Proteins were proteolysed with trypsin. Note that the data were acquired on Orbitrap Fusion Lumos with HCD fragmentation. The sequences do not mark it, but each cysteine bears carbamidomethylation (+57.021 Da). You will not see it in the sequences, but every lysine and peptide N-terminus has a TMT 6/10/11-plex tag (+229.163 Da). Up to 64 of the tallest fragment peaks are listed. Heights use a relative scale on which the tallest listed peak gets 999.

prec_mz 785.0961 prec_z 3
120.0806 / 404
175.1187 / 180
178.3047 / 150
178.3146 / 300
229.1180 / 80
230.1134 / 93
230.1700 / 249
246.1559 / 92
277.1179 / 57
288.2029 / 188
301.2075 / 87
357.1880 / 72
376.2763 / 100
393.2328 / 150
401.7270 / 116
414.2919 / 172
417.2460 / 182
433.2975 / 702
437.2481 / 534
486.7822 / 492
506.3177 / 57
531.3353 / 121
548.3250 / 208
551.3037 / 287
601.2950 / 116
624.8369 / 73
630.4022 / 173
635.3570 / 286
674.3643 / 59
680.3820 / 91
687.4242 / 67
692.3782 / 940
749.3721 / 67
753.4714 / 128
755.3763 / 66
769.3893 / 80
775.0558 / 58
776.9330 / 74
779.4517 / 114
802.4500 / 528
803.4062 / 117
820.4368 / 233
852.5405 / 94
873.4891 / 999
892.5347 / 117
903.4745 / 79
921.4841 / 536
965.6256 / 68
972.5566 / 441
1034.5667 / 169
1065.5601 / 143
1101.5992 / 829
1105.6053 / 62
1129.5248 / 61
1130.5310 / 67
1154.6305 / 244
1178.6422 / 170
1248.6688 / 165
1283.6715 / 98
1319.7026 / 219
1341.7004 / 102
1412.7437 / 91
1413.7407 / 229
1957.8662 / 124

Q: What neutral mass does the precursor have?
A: 2352.266 Da; that is (m/z − 1.00728) times 3.

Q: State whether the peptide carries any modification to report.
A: No modification to report.

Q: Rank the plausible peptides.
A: SLTVGDAVEFAITQGSDGK, probability 99%

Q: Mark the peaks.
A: 376.2763 y1 | 433.2975 y2 | 548.3250 y3 | 635.3570 y4 | 692.3782 y5 | 820.4368 y6 | 921.4841 y7 | 1034.5667 y8 | 1105.6053 y9 | 531.3353 b3 | 630.4022 b4 | 687.4242 b5 | 802.4500 b6 | 873.4891 b7 | 972.5566 b8 | 1101.5992 b9 | 1248.6688 b10 | 1319.7026 b11 | 674.3643 y5-H2O | 803.4062 y6-NH3 | 903.4745 y7-H2O | 229.1180 internal-VE | 230.1134 internal-TQ | 277.1179 internal-EF | 120.0806 imm(F) | 230.1700 intact tag
Likely also present: YLSSVLFDELR, 2+, precursor 785.94. Ions: 175.1187 y1 | 288.2029 y2 | 417.2460 y3 | 506.3177 b2 | 680.3820 b4 | 779.4517 b5 | 892.5347 b6 | 1065.5601 y9 | 1154.6305 b8 | 1178.6422 y10 | 1283.6715 b9